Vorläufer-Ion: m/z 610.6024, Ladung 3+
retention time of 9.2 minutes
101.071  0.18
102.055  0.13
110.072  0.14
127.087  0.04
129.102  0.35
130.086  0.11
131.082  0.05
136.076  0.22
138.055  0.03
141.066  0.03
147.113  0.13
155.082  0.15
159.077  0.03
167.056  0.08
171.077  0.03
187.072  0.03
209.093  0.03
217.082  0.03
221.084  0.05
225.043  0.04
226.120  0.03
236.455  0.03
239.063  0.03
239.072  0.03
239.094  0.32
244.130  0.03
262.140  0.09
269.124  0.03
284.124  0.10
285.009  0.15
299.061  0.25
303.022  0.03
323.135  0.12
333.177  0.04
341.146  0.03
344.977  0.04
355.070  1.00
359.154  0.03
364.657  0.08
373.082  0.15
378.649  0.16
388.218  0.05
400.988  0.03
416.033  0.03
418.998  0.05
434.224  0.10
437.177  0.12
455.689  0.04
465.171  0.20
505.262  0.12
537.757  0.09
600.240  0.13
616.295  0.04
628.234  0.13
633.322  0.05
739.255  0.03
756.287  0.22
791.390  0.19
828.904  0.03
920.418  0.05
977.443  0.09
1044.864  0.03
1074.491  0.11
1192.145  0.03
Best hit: PDDHYQPGEGTQATADK
Confidence: high, 99%
Modifications: none | Molecular formula: C76H112N22O31 | Share of listed intensity explained: 52% | Bond coverage: 12 of 16 | Source protein: Inositol 1,4,5-trisphosphate-gated calcium channel ITPR1 (ITPR1, Q14643) | Position in protein: 1944-1960 | Protein's organism: Homo sapiens | Observed mass: 1828.785 Da | Order not shown by the fragments: P1-H4, G10-T11
Assignments:
101.071  0.18 "Q immonium"
102.055  0.13 "E immonium"
110.072  0.14 "H immonium"
127.087  0.04 "?"
129.102  0.35 "y1-H2O"
130.086  0.11 "y1-NH3"
131.082  0.05 "?"
136.076  0.22 "Y immonium"
138.055  0.03 "?"
141.066  0.03 "?"
147.113  0.13 "y1"
155.082  0.15 "?"
159.077  0.03 "?"
167.056  0.08 "?"
171.077  0.03 "?"
187.072  0.03 "?"
209.093  0.03 "?"
217.082  0.03 "?"
221.084  0.05 "?"
225.043  0.04 "?"
226.120  0.03 "?"
236.455  0.03 "?"
239.063  0.03 "?"
239.072  0.03 "?"
239.094  0.32 "?"
244.130  0.03 "y2-H2O"
262.140  0.09 "y2"
269.124  0.03 "?"
284.124  0.10 "int(PGE)"
285.009  0.15 "?"
299.061  0.25 "?"
303.022  0.03 "?"
323.135  0.12 "?"
333.177  0.04 "y3"
341.146  0.03 "int(PGEG)"
344.977  0.04 "?"
355.070  1.00 "?"
359.154  0.03 "int(ATAD)"
364.657  0.08 "?"
373.082  0.15 "?"
378.649  0.16 "b6++"
388.218  0.05 "?"
400.988  0.03 "?"
416.033  0.03 "?"
418.998  0.05 "?"
434.224  0.10 "y4"
437.177  0.12 "a4"
455.689  0.04 "b8++"
465.171  0.20 "b4"
505.262  0.12 "y5"
537.757  0.09 "y11++"
600.240  0.13 "a5"
616.295  0.04 "y6-NH3"
628.234  0.13 "b5"
633.322  0.05 "y6"
739.255  0.03 "?"
756.287  0.22 "b6"
791.390  0.19 "y8"
828.904  0.03 "?"
920.418  0.05 "y9"
977.443  0.09 "y10"
1044.864  0.03 "?"
1074.491  0.11 "y11"
1192.145  0.03 "?"

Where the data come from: The analysed material came from Homo sapiens. Recorded for this sample: run type: fraction series; material: post-mortem brain tissue; clinical group: dementia; fraction: ERLIC fraction 18. Fragmentation type: HCD.